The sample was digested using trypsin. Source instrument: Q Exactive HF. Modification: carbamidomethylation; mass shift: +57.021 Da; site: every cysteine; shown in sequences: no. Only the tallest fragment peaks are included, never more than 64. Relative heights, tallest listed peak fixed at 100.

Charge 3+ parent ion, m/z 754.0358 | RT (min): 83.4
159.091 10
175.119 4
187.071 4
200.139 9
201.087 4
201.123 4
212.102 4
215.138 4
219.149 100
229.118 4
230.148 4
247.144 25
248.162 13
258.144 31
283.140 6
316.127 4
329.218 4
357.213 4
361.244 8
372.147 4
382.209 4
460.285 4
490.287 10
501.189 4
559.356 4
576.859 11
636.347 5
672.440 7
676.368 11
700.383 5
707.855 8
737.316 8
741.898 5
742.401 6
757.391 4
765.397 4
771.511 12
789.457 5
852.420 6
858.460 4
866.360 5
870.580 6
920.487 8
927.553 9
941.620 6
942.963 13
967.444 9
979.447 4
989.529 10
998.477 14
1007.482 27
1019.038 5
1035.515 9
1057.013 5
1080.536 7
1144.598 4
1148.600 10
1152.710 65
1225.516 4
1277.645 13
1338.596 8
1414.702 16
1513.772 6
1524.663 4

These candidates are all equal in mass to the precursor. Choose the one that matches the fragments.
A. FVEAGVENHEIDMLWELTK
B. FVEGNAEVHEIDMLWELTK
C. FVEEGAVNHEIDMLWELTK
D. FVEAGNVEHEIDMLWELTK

The peptide is FVEGNAEVHEIDMLWELTK (B). Matched b and y ions: 15 for A, 17 for B, 15 for C and 15 for D.

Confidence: 0.99
Assigned peaks: 159.091 immonium W, 187.071 int(EG), 201.087 int(AE), 201.123 int(VE-CO), 215.138 int(LT), 219.149 a2, 229.118 int(VE), 230.148 y2-H2O, 247.144 b2, 248.162 y2, 316.127 int(WE), 361.244 y3, 490.287 y4, 676.368 y5, 707.855 y11 2+, 757.391 y12 2+, 789.457 y6, 920.487 y7, 942.963 y16 2+, 1007.482 y17 2+, 1035.515 y8, 1057.013 y18 2+, 1148.600 y9, 1277.645 y10, 1414.702 y11, 1513.772 y12